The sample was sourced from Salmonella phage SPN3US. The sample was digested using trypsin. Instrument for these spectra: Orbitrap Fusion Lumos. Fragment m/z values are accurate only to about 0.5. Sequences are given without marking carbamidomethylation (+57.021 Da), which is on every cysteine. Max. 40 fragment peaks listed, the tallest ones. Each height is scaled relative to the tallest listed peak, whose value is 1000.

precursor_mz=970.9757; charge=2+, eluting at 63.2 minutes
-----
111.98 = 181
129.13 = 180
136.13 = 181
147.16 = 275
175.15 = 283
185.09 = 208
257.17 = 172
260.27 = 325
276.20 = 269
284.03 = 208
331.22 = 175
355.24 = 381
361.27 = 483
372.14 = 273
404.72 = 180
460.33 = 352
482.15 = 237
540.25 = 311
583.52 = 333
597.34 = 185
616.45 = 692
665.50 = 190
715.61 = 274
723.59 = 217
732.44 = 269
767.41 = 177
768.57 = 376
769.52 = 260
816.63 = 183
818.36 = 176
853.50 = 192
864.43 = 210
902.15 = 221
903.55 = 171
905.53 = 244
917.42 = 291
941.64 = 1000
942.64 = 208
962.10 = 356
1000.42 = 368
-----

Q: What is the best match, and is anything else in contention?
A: [Gln->pyro-Glu]-QDQQGGQQM[Oxidation]PEVGVVTLK (confidence 0.99)

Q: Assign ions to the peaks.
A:
147.16  y1+
260.27  y2+
361.27  y3+
460.33  y4+
616.45  y6+
715.61  y7+
941.64  y9+
111.98  b1+
355.24  b3+
540.25  b5+
597.34  b6+
853.50  b8+
1000.42  b9+
129.13  y1-H2O+
962.10  prec-H2O++
942.64  y9+ isotope

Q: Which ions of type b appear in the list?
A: b1, b3, b5, b6, b8 and b9.

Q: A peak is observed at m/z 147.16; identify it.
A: m/z 147.16 = y1+; the last residue (K), charge 1+.

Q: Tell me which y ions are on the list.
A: y1, y2, y3, y4, y6, y7 and y9.